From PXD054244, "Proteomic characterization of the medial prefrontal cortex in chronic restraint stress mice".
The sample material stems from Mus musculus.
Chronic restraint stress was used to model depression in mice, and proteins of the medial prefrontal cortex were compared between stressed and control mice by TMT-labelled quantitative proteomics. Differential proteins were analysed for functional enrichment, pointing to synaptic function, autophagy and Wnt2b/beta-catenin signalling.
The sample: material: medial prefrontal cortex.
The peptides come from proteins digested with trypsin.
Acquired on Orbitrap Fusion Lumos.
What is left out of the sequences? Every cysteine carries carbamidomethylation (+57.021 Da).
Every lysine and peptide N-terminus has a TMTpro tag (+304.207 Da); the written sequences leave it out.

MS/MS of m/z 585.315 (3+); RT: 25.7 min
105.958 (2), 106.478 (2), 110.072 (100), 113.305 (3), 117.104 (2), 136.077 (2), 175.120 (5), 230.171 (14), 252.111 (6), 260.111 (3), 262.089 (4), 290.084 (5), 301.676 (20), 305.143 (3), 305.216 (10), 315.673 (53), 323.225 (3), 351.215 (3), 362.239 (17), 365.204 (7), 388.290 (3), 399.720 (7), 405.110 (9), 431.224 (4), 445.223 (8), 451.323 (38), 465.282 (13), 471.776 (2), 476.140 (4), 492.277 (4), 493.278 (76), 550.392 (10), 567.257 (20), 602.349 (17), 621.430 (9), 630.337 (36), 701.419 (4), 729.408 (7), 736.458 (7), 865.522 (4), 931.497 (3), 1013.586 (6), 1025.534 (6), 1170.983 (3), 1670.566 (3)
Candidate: GMHVCEDAVK
Reliability: 99%
Mods: only the fixed ones
Bonds covered: 9 of 9
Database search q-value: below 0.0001
From protein: Numb-like protein (Numbl, O08919)
Species: Mus musculus
Order not fixed by the main ion series: none
Assignments:
110.072 imm. H
262.089 int. CE-CO
290.084 int. CE
305.216 whole tag
315.673 b_3 2+
362.239 b_1
365.204 b_4 2+
405.110 int. CED
445.223 b_5 2+
451.323 y_1
465.282 a_2
493.278 b_2
550.392 y_2
567.257 b_7 2+
602.349 a_3
621.430 y_3
630.337 b_3
729.408 b_4
736.458 y_4
1025.534 y_6